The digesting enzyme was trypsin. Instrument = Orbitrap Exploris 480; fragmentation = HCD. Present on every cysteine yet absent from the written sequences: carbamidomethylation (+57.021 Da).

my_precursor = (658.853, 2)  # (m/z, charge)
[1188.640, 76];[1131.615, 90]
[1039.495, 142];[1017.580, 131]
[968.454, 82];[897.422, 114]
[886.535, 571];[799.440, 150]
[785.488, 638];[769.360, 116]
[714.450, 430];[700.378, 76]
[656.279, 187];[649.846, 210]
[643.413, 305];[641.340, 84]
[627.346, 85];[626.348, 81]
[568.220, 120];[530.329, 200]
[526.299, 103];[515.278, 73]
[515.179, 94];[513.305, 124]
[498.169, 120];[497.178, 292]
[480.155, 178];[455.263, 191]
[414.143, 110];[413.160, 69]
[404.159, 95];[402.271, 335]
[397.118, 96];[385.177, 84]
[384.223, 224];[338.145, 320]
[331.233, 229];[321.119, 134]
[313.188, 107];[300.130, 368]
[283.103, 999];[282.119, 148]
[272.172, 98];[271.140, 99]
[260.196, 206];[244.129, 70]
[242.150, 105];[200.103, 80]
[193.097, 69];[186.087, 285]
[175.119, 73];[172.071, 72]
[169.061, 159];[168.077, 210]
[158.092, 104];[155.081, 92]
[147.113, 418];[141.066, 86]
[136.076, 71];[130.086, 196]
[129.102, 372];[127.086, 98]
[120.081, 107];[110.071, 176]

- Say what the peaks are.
  147.113 -> y1 +K; 260.196 -> y2 +L; 331.233 -> y3 +A; 402.271 -> y4 +A; 530.329 -> y5 +Q; 643.413 -> y6 +L; 714.450 -> y7 +A; 785.488 -> y8 +A; 886.535 -> y9 +T; 1017.580 -> y10 +M; 1131.615 -> y11 +N; 1188.640 -> y12 +G; 186.087 -> b2 +QG; 300.130 -> b3 +N; 129.102 -> y1-H2O; 130.086 -> y1-NH3; 513.305 -> y5-NH3; 168.077 -> b2-H2O; 169.061 -> b2-NH3; 282.119 -> b3-H2O; 283.103 -> b3-NH3; 413.160 -> b4-H2O; 414.143 -> b4-NH3; 656.279 -> b7-H2O; 769.360 -> b8-H2O; 897.422 -> b9-H2O; 968.454 -> b10-H2O; 1039.495 -> b11-H2O; 158.092 -> a2; 649.846 -> precursor-H2O²⁺; 172.071 -> internal-GN; 200.103 -> internal-QA; 242.150 -> internal-LQ; 244.129 -> internal-TAA; 271.140 -> internal-QAA; 313.188 -> internal-ALQ; 384.223 -> internal-AALQ; 404.159 -> internal-GNMT

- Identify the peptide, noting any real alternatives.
  QGNMTAALQAALK (high)

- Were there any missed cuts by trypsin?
  No, none.

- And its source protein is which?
  Actin-related protein 2/3 complex subunit 5 (Arpc5, Q9CPW4), residues 48 to 60.

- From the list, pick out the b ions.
  b2 and b3.

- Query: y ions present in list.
  y1, y2, y3, y4, y5, y6, y7, y8, y9, y10, y11 and y12.